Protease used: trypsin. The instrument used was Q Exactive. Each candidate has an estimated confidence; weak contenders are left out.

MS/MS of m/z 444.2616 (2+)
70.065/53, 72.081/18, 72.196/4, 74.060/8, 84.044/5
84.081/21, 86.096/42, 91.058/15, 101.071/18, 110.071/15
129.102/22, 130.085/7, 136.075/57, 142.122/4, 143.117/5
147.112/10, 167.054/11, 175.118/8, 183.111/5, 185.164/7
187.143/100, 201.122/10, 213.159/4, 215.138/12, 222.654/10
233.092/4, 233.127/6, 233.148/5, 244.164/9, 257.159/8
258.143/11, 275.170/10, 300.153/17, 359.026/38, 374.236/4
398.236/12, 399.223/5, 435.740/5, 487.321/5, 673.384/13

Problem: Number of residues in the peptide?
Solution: The peptide has 8 residues.

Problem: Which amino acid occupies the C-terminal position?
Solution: Lysine [K].

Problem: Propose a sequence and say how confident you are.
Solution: TIADLVQK
Probability: 0.99

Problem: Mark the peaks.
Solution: 147.112 (y1) | 275.170 (y2) | 374.236 (y3) | 487.321 (y4) | 244.164 (y4(2+)) | 673.384 (y6) | 215.138 (b2) | 129.102 (y1-H2O) | 130.085 (y1-NH3) | 257.159 (y2-H2O) | 258.143 (y2-NH3) | 74.060 (a1) | 187.143 (a2) | 300.153 (int. IAD) | 399.223 (int. ADLV) | 72.081 (imm. V) | 84.044 (imm. Q-NH3) | 84.081 (imm. K-NH3) | 86.096 (imm. L/I) | 101.071 (imm. Q)

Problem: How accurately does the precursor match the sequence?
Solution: The calculated m/z is 444.2635, so the error is -4.2 ppm.

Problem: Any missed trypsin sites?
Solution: Count: 0.